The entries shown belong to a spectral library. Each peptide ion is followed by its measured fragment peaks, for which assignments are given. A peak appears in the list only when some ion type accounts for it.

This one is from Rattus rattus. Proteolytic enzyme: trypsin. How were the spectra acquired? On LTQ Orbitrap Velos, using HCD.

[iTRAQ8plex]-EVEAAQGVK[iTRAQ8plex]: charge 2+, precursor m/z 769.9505
102.055: 72 (imm E)
305.208: 73 (cleaved tag)
406.258: 123 (a1)
434.252: 999 (b1)
451.317: 91 (y1)
505.326: 101 (a2)
533.320: 218 (b2)
634.368: 70 (a3)
662.363: 367 (b3)
733.401: 137 (b4)
Probability correct: 99%

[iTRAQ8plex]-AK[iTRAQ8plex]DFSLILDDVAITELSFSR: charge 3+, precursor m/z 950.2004
158.092: 79 (y1-NH3)
175.119: 310 (y1)
231.098: 97 (internal TE)
245.125: 94 (y2-NH3)
305.210: 126 (cleaved tag)
344.147: 119 (internal LDD)
376.247: 293 (b1)
401.164: 80 (internal DDVA)
404.776: 115 (b2 2+)
462.289: 999 (b3 2+)
496.249: 107 (y4)
535.824: 304 (b4 2+)
570.334: 559 (b5-H2O 2+)
579.339: 686 (b5 2+)
609.334: 227 (y5)
626.876: 182 (b6-H2O 2+)
635.881: 390 (b6 2+)
692.422: 115 (b7 2+)
839.425: 239 (y7)
863.992: 126 (b10 2+)
952.515: 145 (y8)
1023.548: 248 (y9)
1122.616: 133 (y10)
Probability correct: 99%